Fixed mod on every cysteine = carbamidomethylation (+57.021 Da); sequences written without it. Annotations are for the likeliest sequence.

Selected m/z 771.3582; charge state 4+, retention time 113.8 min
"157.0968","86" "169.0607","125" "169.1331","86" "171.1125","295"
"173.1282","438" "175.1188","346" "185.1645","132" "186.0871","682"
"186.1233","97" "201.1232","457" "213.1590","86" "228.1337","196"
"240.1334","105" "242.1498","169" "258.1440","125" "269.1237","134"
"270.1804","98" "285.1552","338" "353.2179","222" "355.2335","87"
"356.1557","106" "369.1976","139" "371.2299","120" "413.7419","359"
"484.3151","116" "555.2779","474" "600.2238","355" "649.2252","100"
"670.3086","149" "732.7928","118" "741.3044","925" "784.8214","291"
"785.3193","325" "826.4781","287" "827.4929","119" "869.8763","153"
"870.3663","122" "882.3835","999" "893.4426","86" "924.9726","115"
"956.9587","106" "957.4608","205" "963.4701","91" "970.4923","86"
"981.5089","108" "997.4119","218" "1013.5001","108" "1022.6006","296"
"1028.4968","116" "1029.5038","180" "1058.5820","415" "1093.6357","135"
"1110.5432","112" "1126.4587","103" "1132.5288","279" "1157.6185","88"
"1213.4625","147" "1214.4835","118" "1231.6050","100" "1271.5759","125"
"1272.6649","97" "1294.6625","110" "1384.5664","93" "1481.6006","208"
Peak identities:
175.1188 → y1 +R
369.1976 → y3 +GH
555.2779 → y4 +W
670.3086 → y5 +D
882.3835 → y7 +PD
997.4119 → y8 +D
1126.4587 → y9 +E
1384.5664 → y12 +GNS
1481.6006 → y13 +P
741.3044 → y13 2+
784.8214 → y14 2+ +S
869.8763 → y16 2+ +GL
201.1232 → b2 +TV
371.2299 → b4 +LG
484.3151 → b5 +L
1132.5288 → b12
1231.6050 → b13 +V
732.7928 → y13-NH3 2+
353.2179 → b4-H2O
173.1282 → a2
171.1125 → internal LG
185.1645 → internal VL-CO
213.1590 → internal VL
228.1337 → internal GLG
240.1334 → internal GLS-H2O
258.1440 → internal GLS
269.1237 → internal PGN
270.1804 → internal VLG
356.1557 → internal SPGN
600.2238 → internal PGNSED
785.3193 → y14 2+ isotope
Best candidate: TVLGLGCSTAGDVLGLSPGNSEDPDDWGHR
Estimated probability: 0.98
Elemental formula: C129H200N38O48S
Species: Ruegeria pomeroyi
Measured neutral mass: 3081.404 Da
Residues the ladder does not order: T1-V2, L3-G4, G6-D12, G15-L16, G19-S21, P24-D25, G28-H29

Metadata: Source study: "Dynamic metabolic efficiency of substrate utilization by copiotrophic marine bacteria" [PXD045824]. The study covers Alteromonas macleodii and Ruegeria pomeroyi DSS-3. The sample: strain: DSS-3; material: cells; medium: acetate. Cleavage enzyme: trypsin. Instrument for these spectra: Orbitrap Fusion.